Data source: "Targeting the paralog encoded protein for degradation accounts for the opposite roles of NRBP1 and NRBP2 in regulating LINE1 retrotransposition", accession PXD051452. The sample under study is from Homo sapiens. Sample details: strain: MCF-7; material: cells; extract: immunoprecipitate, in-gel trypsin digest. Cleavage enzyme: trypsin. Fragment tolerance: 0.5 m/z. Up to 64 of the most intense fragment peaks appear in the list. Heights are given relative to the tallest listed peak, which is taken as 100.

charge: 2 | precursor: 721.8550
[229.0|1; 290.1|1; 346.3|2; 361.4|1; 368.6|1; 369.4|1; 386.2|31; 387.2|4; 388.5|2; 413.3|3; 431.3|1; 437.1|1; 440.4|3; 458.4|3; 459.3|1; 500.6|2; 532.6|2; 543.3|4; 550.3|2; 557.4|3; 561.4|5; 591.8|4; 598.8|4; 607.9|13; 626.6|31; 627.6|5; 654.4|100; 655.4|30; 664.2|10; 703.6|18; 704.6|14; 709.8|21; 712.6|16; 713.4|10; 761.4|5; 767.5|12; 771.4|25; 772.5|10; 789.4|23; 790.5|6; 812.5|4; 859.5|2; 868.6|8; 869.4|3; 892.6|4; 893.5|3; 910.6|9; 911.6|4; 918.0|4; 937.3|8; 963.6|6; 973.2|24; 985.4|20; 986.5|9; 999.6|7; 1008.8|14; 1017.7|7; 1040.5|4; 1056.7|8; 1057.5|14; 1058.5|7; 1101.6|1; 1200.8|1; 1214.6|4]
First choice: VEGTAW(diox)LPGNPGGR
Estimated confidence: fairly confident
Mods: dioxidation on W6
Chemical formula: C62H95N19O21
Theoretical neutral mass: 1441.6950 Da
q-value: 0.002
Organism: Homo sapiens
Order not shown by the fragments: V1-E2, G3-T4, G9-N10, P11-R14
Assignments: y4 386.2, y6 +GN 557.4, y7 +P 654.4, y8 +L 767.5, y10 +AW(diox) 1056.7, y12 +GT 1214.6, y12^2 607.9, b4 387.2, b5 +A 458.4, b7 +W(diox)L 789.4, b10 +PGN 1057.5, y12-18^2 598.8, b5-18 440.4, b7-18 771.4, b10-17 1040.5, a7 761.4, y7 iso1 655.4, b7-18 iso1 772.5, b7 iso1 790.5, b10 iso1 1058.5